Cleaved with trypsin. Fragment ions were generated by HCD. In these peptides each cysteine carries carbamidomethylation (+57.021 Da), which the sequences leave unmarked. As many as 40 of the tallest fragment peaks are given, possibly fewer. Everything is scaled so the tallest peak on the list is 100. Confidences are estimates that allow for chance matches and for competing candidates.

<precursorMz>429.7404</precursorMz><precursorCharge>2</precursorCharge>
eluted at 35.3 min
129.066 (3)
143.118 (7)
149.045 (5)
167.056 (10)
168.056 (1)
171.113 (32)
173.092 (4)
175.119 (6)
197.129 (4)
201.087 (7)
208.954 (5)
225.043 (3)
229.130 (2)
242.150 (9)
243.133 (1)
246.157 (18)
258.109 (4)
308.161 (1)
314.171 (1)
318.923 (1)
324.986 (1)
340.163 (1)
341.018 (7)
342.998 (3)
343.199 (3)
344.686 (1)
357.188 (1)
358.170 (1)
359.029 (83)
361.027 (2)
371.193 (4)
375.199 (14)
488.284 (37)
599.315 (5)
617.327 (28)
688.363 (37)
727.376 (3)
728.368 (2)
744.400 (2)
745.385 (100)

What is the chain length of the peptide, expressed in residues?
8 residues.

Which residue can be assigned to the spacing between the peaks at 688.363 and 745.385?
The separation is 57.022, consistent with glycine (G) at residue mass 57.021.

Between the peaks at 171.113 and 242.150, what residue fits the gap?
The interval measures 71.037 and matches alanine (A), residue mass 71.037.

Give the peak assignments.
175.12: y1 +R
246.16: y2 +A
375.20: y3 +E
488.28: y4 +L
617.33: y5 +Q[Deamidated]
688.36: y6 +A
344.69: y6^2+
745.39: y7 +G
171.11: b2 +LG
242.15: b3 +A
371.19: b4 +Q[Deamidated]
229.13: y2-NH3
357.19: y3-H2O
358.17: y3-NH3
599.32: y5-H2O
727.38: y7-H2O
143.12: a2
343.20: a4
129.07: internal-GA
173.09: internal-AQ[Deamidated]-CO
201.09: internal-AQ[Deamidated]
243.13: internal-Q[Deamidated]L
258.11: internal-GAQ[Deamidated]
314.17: internal-AQ[Deamidated]L

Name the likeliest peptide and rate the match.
{"LGAQ[Deamidated]LEAR": "very high"}